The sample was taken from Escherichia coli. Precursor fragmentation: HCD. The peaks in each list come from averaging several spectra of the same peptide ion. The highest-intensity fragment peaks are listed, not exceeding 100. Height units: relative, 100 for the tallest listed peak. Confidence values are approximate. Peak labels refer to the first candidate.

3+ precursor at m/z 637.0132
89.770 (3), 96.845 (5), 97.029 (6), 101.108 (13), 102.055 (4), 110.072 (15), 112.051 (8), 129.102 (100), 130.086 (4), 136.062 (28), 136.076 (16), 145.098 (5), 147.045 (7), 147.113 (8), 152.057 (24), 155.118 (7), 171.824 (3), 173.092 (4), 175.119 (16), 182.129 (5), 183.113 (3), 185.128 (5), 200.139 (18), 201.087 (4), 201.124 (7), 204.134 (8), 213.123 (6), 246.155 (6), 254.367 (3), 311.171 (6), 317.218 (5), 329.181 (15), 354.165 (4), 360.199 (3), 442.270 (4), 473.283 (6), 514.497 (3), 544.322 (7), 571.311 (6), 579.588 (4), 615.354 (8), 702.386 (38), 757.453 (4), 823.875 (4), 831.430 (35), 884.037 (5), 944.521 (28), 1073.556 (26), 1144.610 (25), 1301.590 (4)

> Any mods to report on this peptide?
Yes, record cyclisation to pyroglutamate on Q1.

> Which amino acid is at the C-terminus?
Arginine, i.e. R.

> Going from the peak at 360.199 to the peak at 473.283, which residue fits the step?
The gap comes to 113.084. The residue that fits is leucine or isoleucine (L/I), residue mass 113.084.

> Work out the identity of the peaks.
175.119 y(1)+ | 246.155 y(2)+ | 360.199 y(3)+ | 473.283 y(4)+ | 544.322 y(5)+ | 615.354 y(6)+ | 702.386 y(7)+ | 831.430 y(8)+ | 944.521 y(9)+ | 1073.556 y(10)+ | 1144.610 y(11)+ | 311.171 KAE-H2O internal | 329.181 KAE internal | 442.270 KAEL internal | 101.108 immonium K | 102.055 immonium E

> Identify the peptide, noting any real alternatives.
Q(-17.03)ALNARKAELESAALNAR
Conf.: 0.99

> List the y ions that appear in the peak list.
y1, y2, y3, y4, y5, y6, y7, y8, y9, y10 and y11.

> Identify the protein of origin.
Phenylalanine--tRNA ligase alpha subunit (pheS, P08312), residues 69 to 86.

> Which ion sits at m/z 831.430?
Peak m/z 831.430 -> y(8)+: the last 8 residues (ESAALNAR), charge 1+.